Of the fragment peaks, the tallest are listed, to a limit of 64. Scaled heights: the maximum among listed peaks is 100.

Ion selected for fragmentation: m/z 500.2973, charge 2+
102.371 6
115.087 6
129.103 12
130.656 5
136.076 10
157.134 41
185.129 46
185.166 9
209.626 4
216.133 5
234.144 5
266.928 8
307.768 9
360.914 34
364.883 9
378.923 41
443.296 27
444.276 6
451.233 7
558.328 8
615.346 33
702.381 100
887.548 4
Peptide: IAISGGGPLSK - near certain
Modifications: none; Precursor error: +4.0 ppm; Matched intensity: 59%; Bonds covered: 6 of 10; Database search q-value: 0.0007; Source protein: AMP-dependent synthetase/ligase domain-containing protein (HMPREF9195_02196, A0AA87NNZ4); Observed mass: 998.580 Da
Fragment annotation: y2 at 234.144; y4 at 444.276; y6 at 558.328; y7 at 615.346; y8 at 702.381; b2 at 185.129; y1-H2O at 129.103; y2-H2O at 216.133; a2 at 157.134

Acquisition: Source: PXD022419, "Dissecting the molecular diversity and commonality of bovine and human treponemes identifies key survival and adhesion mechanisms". Sample conditions: material: cell pellet. Protein cleavage by trypsin. Acquisition was done on Q Exactive.